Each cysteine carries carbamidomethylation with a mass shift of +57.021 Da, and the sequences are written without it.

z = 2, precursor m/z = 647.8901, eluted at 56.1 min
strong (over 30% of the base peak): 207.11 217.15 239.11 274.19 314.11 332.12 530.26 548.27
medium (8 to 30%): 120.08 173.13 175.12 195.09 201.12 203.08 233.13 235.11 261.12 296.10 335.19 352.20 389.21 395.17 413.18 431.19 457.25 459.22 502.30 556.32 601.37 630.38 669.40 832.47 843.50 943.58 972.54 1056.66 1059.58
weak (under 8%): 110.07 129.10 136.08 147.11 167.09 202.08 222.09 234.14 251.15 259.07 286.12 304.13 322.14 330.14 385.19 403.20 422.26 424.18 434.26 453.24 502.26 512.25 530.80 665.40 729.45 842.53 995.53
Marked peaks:
m/z 147.11: y1 +K
m/z 234.14: y2 +S
m/z 335.19: y3 +T
m/z 434.26: y4 +V
m/z 630.38: y6 +PV
m/z 729.45: y7 +V
m/z 842.53: y8 +I
m/z 943.58: y9 +T
m/z 1056.66: y10 +L
m/z 239.11: b2 +TH
m/z 352.20: b3 +L
m/z 453.24: b4 +T
m/z 665.40: b6 +IV
m/z 129.10: y1-H2O
m/z 843.50: b8-H2O
m/z 422.26: b8-H2O++
m/z 110.07: immonium H
Best hit: THLTIVPVVTSK
Confidence in the match: very strong
Mods: none | Monoisotopic mass: 1293.7656 Da | Mass error: +0.0 ppm | Cleavages seen: 9 of 11 | Protein: chitin synthase (A0A0F7SQE5) | Organism: Phaffia rhodozyma | Order not fixed by the main ion series: T1-H2, P7-V8

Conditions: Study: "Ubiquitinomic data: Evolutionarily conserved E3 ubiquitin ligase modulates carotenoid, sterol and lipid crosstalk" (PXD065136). Species sampled: Phaffia rhodozyma. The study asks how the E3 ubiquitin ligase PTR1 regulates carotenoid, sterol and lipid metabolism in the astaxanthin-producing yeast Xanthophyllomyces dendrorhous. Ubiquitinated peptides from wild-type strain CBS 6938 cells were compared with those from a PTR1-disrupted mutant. Conditions of this sample: strain: CBS 6938; material: cells; time: 12 h culture; extract: K-ε-GG ubiquitin remnant peptide enrichment. Enzyme: trypsin. For these measurements the instrument was Q Exactive HF-X and fragmentation was done by HCD.